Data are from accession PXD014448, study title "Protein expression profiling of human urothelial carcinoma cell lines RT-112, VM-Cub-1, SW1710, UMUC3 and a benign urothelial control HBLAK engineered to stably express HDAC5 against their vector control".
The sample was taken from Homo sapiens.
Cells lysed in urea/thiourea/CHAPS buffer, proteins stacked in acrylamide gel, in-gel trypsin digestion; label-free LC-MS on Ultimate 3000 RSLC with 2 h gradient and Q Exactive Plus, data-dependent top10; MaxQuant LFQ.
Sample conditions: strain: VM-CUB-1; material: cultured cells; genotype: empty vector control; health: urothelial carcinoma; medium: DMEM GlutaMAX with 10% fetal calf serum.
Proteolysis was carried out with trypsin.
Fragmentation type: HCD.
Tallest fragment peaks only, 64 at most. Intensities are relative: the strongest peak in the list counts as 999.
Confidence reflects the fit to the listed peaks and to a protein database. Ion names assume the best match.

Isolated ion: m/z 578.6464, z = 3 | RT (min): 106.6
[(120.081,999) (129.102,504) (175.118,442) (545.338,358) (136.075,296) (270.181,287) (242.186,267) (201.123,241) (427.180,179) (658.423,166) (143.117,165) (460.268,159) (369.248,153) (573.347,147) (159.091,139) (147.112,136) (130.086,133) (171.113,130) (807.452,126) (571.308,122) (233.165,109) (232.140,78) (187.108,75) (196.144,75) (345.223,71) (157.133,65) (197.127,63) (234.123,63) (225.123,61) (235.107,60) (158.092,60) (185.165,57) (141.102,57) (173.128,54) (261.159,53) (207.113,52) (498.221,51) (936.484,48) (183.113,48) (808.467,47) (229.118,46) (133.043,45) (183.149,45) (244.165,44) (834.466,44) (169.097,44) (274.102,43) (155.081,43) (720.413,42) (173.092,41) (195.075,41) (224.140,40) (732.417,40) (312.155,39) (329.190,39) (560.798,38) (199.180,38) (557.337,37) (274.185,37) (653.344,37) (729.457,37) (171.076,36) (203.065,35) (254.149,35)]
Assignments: 175.118 is y1 +R, 274.185 is y2 +V, 460.268 is y3 +W, 573.347 is y4 +I, 720.413 is y5 +F, 807.452 is y6 +S, 936.484 is y7 +E, 270.181 is b2 +[Carbamidomethyl]-VI, 369.248 is b3 +V, 571.308 is b5 +SD, 158.092 is y1-NH3, 129.102 is a1, 242.186 is a2, 169.097 is internal VS-H2O, 187.108 is internal VS, 203.065 is internal SD, 207.113 is internal SF-CO, 233.165 is internal FI-CO, 235.107 is internal SF, 261.159 is internal FI, 120.081 is imm(F), 159.091 is imm(W)
Proposed peptide: [Carbamidomethyl]-VIVSDVQESFIWVR
Est. probability: 70%
Other candidates: none close
Measured neutral mass: 1732.917 Da